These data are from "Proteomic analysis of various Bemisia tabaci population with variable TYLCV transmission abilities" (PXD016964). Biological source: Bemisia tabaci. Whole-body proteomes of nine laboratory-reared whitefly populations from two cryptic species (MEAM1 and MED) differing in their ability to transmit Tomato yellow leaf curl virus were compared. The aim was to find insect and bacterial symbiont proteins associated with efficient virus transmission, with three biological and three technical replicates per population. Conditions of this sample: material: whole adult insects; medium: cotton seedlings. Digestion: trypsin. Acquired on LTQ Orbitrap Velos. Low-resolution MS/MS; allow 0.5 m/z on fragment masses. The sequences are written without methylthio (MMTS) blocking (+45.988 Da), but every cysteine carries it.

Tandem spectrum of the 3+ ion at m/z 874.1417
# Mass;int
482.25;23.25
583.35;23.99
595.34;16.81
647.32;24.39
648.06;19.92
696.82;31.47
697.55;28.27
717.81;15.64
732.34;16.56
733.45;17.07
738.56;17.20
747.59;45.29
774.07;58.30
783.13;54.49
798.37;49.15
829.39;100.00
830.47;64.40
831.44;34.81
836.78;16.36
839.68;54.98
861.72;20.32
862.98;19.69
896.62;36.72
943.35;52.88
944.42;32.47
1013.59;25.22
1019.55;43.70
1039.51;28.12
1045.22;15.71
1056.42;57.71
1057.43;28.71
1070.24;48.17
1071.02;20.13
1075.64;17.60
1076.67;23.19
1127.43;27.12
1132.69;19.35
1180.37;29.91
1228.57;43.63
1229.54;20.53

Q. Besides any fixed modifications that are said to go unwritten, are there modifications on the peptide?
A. The answer is no.

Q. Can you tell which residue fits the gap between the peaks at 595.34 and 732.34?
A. The observed gap, 137.00, agrees with the residue mass of histidine (H), 137.06.

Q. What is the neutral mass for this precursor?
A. First m/z − 1.00728, then × 3: 2619.403 Da.

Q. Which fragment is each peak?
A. y4 at 482.25; y5 +I at 595.34; y6 +H at 732.34; y7 +P at 829.39; y8 +N at 943.35; y9 +L at 1056.42; y10 +A at 1127.43; y11 +T at 1228.57; y18++ at 1019.55; y19+++ +L at 717.81; y20++ +L at 1132.69; y21+++ +K at 798.37; b5 at 583.35; b11++ at 647.32; b12++ +V at 696.82; b13++ +T at 747.59; b14++ +A at 783.13; b15++ +L at 839.68; b16++ +N at 896.62; b18++ +PH at 1013.59; b19++ +I at 1070.24; y9-NH3 at 1039.51; b13-H2O++ at 738.56; b14-H2O++ at 774.07; y7 isotope at 830.47; y8 isotope at 944.42; y9 isotope at 1057.43; y11 isotope at 1229.54

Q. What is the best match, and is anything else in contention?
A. IDKLLHESLMLVTALNPHIGYDK
Chance of being right: 99%

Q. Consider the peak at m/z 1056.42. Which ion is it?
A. Ion y9 is the peak at m/z 1056.42: the last 9 residues (LNPHIGYDK), charge 1+.